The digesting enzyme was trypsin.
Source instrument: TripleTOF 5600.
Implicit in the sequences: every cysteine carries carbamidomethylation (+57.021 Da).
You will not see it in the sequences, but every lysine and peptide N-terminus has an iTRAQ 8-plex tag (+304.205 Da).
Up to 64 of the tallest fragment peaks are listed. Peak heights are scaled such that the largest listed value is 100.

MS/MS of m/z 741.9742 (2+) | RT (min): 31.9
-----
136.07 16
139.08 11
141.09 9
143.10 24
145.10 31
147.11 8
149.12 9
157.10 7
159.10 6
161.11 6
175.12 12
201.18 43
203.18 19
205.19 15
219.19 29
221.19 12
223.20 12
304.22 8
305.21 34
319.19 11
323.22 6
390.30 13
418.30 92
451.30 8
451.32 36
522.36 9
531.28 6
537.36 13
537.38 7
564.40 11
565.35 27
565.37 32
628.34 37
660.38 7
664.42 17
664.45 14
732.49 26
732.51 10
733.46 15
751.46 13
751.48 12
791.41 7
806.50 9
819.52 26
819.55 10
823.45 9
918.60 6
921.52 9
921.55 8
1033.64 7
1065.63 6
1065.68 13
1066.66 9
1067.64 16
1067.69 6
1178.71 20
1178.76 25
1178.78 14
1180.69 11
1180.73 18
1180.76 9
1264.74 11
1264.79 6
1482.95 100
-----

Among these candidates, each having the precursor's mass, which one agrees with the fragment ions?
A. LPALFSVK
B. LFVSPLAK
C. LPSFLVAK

B

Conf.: firm, 99%
Fragment annotation:
390.30: a1
418.30: b1
451.32: y1
522.36: y2
537.36: a2
565.37: b2
664.42: b3
732.49: y4
733.46: precursor-NH3++
751.46: b4
819.52: y5
918.60: y6
1065.68: y7
1482.95: precursor